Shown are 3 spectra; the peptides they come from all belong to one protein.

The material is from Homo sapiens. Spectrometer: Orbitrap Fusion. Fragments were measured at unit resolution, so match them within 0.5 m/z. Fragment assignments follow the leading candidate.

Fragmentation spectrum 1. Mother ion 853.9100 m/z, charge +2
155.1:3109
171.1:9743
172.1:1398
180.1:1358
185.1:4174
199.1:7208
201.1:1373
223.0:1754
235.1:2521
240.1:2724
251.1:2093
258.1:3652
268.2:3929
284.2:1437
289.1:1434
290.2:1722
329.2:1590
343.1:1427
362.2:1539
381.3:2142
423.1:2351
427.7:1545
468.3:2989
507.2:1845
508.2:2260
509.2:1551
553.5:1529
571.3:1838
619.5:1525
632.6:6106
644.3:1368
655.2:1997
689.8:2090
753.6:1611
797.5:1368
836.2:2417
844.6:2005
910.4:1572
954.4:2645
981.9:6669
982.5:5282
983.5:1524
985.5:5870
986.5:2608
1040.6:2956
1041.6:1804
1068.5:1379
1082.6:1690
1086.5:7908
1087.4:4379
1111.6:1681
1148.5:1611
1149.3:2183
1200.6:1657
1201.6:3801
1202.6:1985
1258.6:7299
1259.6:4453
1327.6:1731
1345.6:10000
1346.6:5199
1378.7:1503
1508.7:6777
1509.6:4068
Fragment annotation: 171.1 [a2]; 185.1 [y1]; 199.1 [b2]; 284.2 [y2]; 362.2 [b3]; 427.7 [y7^2]; 468.3 [y4]; 985.5 [y8]; 986.5 [y8+i]; 1068.5 [y9-H2O]; 1086.5 [y9]; 1087.4 [y9+i]; 1201.6 [y10]; 1202.6 [y10+i]; 1258.6 [y11]; 1259.6 [y11+i]; 1327.6 [y12-H2O]; 1345.6 [y12]; 1346.6 [y12+i]; 1508.7 [y13]; 1509.6 [y13+i]
Possible sequences:
- VVYSGDTMPC[Carbamidomethyl]EALVR[Label:13C(6)15N(4)], 0.99

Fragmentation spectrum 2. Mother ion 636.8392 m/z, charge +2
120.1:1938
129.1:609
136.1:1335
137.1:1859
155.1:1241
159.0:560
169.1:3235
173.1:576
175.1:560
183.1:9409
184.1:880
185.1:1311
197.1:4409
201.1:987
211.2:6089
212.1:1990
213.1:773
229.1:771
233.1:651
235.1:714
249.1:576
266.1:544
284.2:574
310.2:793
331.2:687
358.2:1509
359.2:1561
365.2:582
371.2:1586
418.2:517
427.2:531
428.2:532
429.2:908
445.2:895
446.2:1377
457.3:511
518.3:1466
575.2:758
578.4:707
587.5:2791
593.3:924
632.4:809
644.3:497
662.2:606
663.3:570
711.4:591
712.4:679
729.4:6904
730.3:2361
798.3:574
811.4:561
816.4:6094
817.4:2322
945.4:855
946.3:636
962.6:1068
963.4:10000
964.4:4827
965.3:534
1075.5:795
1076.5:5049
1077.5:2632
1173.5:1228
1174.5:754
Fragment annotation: 120.1 [immonium F]; 137.1 [y1-H2O]; 155.1 [y1]; 169.1 [a2]; 197.1 [b2]; 266.1 [y2-H2O]; 284.2 [y2]; 310.2 [b3]; 365.2 [y6^2]; 371.2 [y3]; 429.2 [a4]; 457.3 [b4]; 518.3 [y4]; 587.5 [y10^2]; 632.4 [y5]; 711.4 [y6-H2O]; 712.4 [y6-NH3]; 729.4 [y6]; 730.3 [y6+i]; 798.3 [y7-H2O]; 816.4 [y7]; 817.4 [y7+i]; 945.4 [y8-H2O]; 946.3 [y8-H2O+i]; 963.4 [y8]; 964.4 [y8+i]; 1076.5 [y9]; 1077.5 [y9+i]; 1173.5 [y10]; 1174.5 [y10+i]
Possible sequences:
- VPLFSPNFSEK[Label:13C(6)15N(2)], 0.99

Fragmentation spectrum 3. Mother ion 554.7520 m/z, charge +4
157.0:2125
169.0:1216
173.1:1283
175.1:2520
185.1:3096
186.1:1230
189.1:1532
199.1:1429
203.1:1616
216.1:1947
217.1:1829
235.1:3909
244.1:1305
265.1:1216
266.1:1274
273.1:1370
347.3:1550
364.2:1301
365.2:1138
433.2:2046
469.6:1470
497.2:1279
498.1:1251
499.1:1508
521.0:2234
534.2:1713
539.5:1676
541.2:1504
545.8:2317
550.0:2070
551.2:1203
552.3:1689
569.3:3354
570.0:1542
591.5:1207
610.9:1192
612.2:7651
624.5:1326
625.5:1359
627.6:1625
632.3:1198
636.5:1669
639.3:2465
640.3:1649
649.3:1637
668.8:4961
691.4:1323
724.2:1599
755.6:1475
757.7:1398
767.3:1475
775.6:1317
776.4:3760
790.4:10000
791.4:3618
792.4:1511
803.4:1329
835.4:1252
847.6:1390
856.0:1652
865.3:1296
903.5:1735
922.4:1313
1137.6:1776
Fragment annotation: 157.0 [b2-H2O or y2^2]; 175.1 [b2]; 185.1 [y1]; 347.3 [y6^2]; 569.3 [y10^2]; 755.6 [y13^2]; 790.4 [y7]; 791.4 [y7+i]; 856.0 [y15^2]; 903.5 [y8]; 1137.6 [y10]
Possible sequences:
- SSDSESNENEPHLPHGVSQR[Label:13C(6)15N(4)], 0.99

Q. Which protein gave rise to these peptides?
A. Zinc phosphodiesterase ELAC protein 2 (ELAC2, Q9BQ52).

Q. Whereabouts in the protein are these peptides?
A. SSDSESNENEPHLPHGVSQR (212-231), VVYSGDTMPCEALVR (661-675), VPLFSPNFSEK (732-742).

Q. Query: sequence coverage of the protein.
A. The coverage comes to 46 of 826 residues, or 6%.